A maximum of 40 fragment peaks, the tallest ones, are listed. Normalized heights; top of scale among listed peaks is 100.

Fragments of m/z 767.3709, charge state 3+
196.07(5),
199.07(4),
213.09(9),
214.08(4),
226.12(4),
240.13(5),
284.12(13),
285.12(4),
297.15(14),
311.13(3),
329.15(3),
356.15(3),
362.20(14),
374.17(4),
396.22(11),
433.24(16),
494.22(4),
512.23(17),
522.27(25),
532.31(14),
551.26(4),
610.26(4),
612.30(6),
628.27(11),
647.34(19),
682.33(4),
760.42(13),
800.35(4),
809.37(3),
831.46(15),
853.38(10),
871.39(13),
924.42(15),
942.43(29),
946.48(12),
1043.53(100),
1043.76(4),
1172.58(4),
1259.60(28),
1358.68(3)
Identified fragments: 362.20 is y3 | 433.24 is y4 | 532.31 is y5 | 647.34 is y6 | 760.42 is y7 | 831.46 is y8 | 946.48 is y9 | 1043.53 is y10 | 522.27 is y10++ | 1172.58 is y11 | 1259.60 is y12 | 1358.68 is y13 | 374.17 is b5 | 800.35 is b11 | 871.39 is b12 | 942.43 is b13 | 214.08 is b3-H2O | 285.12 is b4-H2O | 356.15 is b5-H2O | 628.27 is b9-H2O | 853.38 is b12-H2O | 924.42 is b13-H2O | 213.09 is int. PD | 226.12 is int. APG | 284.12 is int. PDA | 297.15 is int. APGA | 396.22 is int. PGAAV | 512.23 is int. PDALD
Peptide call: GSSAAGGSAPGAAVSEPDALDVASQK
Probability: 99%
Elemental formula: C94H154N28O39
Monoisotopic mass: 2299.0928 Da
Precursor error: -0.8 ppm
Intensity explained: 90%
From protein: VHS domain-containing protein (CHLRE_06g292000v5, A0A2K3DQG7)
Taxon: Chlamydomonas reinhardtii
Observed mass: 2299.091 Da

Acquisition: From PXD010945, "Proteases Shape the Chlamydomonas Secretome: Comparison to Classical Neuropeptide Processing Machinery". The sample was taken from Chlamydomonas reinhardtii. Proteins were proteolysed with trypsin. Instrument: Orbitrap Fusion.